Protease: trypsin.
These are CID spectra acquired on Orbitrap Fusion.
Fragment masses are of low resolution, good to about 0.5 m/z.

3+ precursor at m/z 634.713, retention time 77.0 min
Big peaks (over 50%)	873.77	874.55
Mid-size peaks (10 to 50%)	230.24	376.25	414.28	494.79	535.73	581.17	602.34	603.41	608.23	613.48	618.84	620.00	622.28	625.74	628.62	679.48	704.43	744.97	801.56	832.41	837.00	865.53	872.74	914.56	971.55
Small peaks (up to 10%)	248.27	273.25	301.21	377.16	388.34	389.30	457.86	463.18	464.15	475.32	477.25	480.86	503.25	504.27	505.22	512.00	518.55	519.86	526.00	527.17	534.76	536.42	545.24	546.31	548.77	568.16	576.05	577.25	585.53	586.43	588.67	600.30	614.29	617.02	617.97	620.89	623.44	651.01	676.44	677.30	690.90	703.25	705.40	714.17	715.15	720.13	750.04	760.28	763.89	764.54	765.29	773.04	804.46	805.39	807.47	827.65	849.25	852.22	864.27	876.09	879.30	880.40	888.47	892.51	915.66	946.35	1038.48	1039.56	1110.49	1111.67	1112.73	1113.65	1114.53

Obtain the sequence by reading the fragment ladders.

The neutral mass is 1901.117 Da for the 3+ precursor at m/z 634.713.

y fragments, read from the C-terminus, starting with one water and one proton (19.018):
y1 376.25: +357.23 = K(+229.16)
y2 475.32: +99.07 = V
y3 603.41: +128.09 = Q
y4 704.43: +101.02 = T
y6 914.56: +210.13 = a gap that could be L/I + P
From the end of the y ladder to the whole peptide (MH+): 987.56 = a gap, not read here

Here is the b series, read from the N-terminus and starting from a proton (1.007):
b1 301.21: +300.20 = A with the terminal +229.16
b2 414.28: +113.07 = L/I
b3 545.24: +130.96 = M
b4 602.34: +57.10 = G
b6 832.41: +230.07 = a gap that could be D + D, or E + T, or M + V

Between the cleavages of b 832.41 and y 914.56, by the precursor mass: 156.16 = R

So far the sequence reads (+229.16)-ALMG(230.07 Da)R(210.13 Da)TQVK(+229.16), with masses in place of the unread parts. Leu and Ile weigh the same, so both are written L.

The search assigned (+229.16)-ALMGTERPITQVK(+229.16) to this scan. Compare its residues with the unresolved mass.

230.07 Da is TE, whose residues add up to 230.090.
210.13 Da is PI, whose residues add up to 210.137.
Calculated mass 1901.117 Da; observed 1901.117 Da.

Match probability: 99%
Annotated peaks:
b1	301.21
y1	376.25
y1 iso1	377.16
b2	414.28
y6(2+)	457.86
y2	475.32
b7(2+)	494.79
y7(2+)	535.73
b3	545.24
b3 iso1	546.31
b4	602.34
y3	603.41
y10(2+)	679.48
y4	704.43
y11(2+)	744.97
b12(2+)	763.89
y12(2+)	801.56
b6	832.41
y6	914.56
y6 iso1	915.66